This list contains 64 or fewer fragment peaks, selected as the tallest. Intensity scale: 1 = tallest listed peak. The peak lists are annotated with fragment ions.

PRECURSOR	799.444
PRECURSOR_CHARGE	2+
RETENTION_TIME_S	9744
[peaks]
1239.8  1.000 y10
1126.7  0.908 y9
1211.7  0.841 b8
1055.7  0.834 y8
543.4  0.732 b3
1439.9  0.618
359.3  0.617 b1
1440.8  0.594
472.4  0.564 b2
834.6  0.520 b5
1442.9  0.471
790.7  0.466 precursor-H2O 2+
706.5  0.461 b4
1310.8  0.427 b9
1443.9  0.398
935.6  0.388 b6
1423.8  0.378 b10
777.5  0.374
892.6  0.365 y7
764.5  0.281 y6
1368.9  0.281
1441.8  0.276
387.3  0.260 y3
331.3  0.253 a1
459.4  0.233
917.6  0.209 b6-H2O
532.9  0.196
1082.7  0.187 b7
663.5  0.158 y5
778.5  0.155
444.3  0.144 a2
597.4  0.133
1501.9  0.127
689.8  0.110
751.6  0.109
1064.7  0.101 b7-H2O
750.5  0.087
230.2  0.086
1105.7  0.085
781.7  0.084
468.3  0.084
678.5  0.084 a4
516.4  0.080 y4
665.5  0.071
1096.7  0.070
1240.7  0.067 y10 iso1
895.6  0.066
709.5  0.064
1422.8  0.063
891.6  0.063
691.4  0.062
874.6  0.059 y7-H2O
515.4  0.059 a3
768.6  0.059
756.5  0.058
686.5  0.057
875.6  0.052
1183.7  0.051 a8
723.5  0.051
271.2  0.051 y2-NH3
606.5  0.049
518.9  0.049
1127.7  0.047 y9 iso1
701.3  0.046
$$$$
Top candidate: (tmt)-ELAYQTFEVLR (prob. 0.99)
Modified residues: a TMT 6/10/11-plex tag on the N-terminus
Calculated monoisotopic mass: 1596.8714 Da
Share of listed intensity explained: 66%
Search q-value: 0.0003
Observed mass: 1596.873 Da

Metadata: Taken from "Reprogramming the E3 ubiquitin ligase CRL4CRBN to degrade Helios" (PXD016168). Biological source: Homo sapiens. Sample details: run type: fraction series; strain: Jurkat; material: cells; health: T-cell acute lymphoblastic leukemia cell line; time: 4 hours; tmt channels: vehicle (DMSO) x3, ALV1 1 µM, ALV2 1 µM; fraction: 13. Cleaved with trypsin. Recorded with CID fragmentation (instrument: Orbitrap Fusion Lumos). Expect fragment mass errors of up to 0.5 m/z.